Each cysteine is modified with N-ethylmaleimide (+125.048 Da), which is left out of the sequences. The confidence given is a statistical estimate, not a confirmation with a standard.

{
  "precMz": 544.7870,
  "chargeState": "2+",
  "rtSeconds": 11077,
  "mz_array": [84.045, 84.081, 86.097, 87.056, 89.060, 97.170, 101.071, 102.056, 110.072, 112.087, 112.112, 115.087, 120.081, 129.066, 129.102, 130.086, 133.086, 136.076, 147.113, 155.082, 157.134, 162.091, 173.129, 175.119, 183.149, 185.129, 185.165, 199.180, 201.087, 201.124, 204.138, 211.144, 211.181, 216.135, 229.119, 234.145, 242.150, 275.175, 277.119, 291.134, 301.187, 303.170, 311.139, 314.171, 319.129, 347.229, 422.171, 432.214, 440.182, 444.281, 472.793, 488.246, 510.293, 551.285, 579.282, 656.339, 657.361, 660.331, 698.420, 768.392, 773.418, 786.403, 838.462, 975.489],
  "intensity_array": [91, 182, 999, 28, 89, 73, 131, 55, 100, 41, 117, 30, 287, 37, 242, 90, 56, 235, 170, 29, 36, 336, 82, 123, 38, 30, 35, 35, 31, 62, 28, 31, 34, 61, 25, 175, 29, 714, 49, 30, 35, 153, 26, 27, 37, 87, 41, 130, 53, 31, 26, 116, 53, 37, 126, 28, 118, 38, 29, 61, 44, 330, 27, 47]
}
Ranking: none found
Neutral mass: 1087.559 Da

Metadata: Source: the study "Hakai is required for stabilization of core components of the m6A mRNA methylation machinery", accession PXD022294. The sample was prepared from Drosophila melanogaster. Sample details: strain: S2R+; material: cells; genotype: control knockdown (lacZ dsRNA). Peptides were produced with trypsin as the protease. Instrument = Q Exactive Plus; fragmentation = HCD.